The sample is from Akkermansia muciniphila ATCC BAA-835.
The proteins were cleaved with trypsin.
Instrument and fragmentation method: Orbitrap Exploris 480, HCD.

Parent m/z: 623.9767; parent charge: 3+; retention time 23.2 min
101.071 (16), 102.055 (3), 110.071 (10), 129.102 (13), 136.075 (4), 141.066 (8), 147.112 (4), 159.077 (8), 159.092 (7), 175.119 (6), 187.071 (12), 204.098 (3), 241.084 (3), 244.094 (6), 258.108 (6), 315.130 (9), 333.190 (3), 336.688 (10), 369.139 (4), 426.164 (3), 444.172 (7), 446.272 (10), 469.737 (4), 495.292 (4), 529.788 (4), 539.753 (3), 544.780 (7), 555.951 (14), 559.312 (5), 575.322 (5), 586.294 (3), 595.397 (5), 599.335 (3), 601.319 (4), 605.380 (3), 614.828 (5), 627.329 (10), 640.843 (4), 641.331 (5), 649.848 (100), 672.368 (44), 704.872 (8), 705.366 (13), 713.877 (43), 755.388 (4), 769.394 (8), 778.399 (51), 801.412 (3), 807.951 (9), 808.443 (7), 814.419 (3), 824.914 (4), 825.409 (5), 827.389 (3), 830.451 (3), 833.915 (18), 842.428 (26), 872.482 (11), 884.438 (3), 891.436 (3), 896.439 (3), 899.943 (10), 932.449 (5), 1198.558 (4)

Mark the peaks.
649.848 is y(11)²⁺, 778.399 is y(13)²⁺, 672.368 is y(6), 713.877 is y(12)²⁺, 842.428 is y(14)²⁺, 833.915 is y(14)-NH3²⁺, 101.071 is Imm-Q, 705.366 is y(12)-NH3²⁺, 187.071 is b(2), 627.329 is int(PLRME), 899.943 is y(15)²⁺, 446.272 is y(4), 336.688 is y(6)²⁺, 315.130 is b(3), 159.077 is a(2), 769.394 is y(13)-H2O²⁺, 704.872 is y(12)-H2O²⁺, 444.172 is b(4), 544.780 is y(9)²⁺, 244.094 is int(DQ), 175.119 is y(1), 258.108 is int(QE), 932.449 is y(8), 641.331 is y(11)-NH3²⁺, 1198.558 is b(10), 469.737 is b(8)²⁺, 601.319 is y(10)²⁺, 640.843 is y(11)-H2O²⁺, 891.436 is y(15)-NH3²⁺, 801.412 is y(7), 426.164 is b(4)-H2O, 102.055 is Imm-E, 333.190 is y(3)

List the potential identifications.
ADQEQPLRMEPELASR (almost certain)

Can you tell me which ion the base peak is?
m/z 649.848 = y(11)²⁺; the last 11 residues (PLRMEPELASR), charge 2+.

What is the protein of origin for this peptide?
Bifunctional protein HldE (hldE, B2UNE1), residues 122 to 137.

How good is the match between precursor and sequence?
Expected m/z 623.9756; deviation +1.7 ppm.